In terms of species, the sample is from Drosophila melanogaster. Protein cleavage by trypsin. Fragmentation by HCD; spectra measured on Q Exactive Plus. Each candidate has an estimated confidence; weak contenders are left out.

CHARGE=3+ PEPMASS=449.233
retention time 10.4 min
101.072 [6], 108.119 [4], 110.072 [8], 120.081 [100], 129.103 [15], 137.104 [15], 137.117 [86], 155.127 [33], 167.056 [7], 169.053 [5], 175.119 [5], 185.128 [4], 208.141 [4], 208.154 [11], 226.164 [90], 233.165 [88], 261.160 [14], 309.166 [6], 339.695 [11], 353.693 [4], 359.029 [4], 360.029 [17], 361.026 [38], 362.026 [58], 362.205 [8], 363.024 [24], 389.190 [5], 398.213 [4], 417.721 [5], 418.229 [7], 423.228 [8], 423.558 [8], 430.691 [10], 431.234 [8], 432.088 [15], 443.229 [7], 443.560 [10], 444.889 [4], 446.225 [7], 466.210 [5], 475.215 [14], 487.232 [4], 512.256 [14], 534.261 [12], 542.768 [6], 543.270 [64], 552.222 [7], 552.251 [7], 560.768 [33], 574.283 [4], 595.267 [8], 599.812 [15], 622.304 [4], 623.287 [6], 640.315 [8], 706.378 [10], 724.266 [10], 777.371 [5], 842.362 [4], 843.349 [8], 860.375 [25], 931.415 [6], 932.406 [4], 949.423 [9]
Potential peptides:
  FIK(+8)GDHQNGDAK(+8) (0.99)
PTMs: a heavy SILAC label on K3 and a heavy SILAC label on K12 | Chemical formula: C45[13C]12H88N14[15N]4O19 | Monoisotopic mass: 1344.6757 Da | Bonds covered: 9 of 11 | Protein match: alpha-glucosidase (CD98hc, A0A0B4KGE4) | Neutral mass: 1344.677 Da | Stretches of unproven order: G4-D5, G9-D10
Fragment assignments:
101.072: immonium Q
110.072: immonium H
120.081: immonium F
137.117: y_1-H2O
155.127: y_1
208.154: y_2-H2O
226.164: y_2
233.165: a_2
261.160: b_2
309.166: int K(+8)GD
353.693: b_6++
389.190: y_7++
398.213: y_4
417.721: b_7++
443.229: prec-H2O+++
443.560: prec-NH3+++
446.225: int K(+8)GDH
466.210: y_9-H2O++
475.215: y_9++
512.256: y_5
534.261: y_10-H2O++
543.270: y_10++
552.251: b_10-NH3++
560.768: b_10++
599.812: y_11++
622.304: y_6-H2O
623.287: y_6-NH3
640.315: y_6
706.378: b_6
777.371: y_7
931.415: y_9-H2O
949.423: y_9